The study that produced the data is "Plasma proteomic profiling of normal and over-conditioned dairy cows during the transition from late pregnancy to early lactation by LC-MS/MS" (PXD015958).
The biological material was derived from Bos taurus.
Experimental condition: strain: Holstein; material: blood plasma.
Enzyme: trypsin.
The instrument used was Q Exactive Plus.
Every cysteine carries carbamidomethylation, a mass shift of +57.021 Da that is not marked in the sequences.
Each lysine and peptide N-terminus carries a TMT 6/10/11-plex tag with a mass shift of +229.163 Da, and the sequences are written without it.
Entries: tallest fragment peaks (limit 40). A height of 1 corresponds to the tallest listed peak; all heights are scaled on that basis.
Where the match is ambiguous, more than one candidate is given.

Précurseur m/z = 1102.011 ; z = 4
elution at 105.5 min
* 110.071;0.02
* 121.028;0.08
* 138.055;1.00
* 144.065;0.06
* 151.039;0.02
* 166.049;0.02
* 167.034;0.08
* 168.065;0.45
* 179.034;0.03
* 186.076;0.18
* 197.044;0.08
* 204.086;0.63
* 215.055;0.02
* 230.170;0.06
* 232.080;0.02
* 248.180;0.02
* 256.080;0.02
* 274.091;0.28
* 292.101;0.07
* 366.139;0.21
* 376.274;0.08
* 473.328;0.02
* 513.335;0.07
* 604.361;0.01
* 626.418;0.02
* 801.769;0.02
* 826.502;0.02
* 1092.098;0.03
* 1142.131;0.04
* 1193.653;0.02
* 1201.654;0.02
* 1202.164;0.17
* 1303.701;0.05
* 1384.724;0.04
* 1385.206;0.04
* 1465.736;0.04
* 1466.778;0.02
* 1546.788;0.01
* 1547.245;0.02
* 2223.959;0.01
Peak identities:
ion	m/z
immonium H	110.07
ox HexNAc fragment	138.06
ox HexNAc fragment	144.07
ox HexNAc-2H2O	168.07
ox HexNAc-H2O	186.08
ox HexNAc	204.09
whole tag	230.17
ox NeuAc-H2O	274.09
ox NeuAc	292.10
ox HexHexNAc	366.14
y(1)	376.27
y(2)	513.34
b(4)	604.36
y(3)	626.42
Y1^3	801.77
y(5)	826.50
Y1^2	1202.16
Y2^2	1303.70
Y3^2	1384.72
Y4^2	1465.74
Y5^2	1546.79
Hits:
  GLGFN[Glycan:HexNAc4Hex5NeuAc2]LTELAEAEIHK 0.90
Elemental formula: C178[13C]8H300N28[15N]2O90 | Cleavages seen: 5 of 15 | Protein match: Alpha-1-antiproteinase (SERPINA1, P34955) | Precursor neutral mass: 4404.015 Da | Order not fixed by the main ion series: G1-F4, N5-E11, A12-E13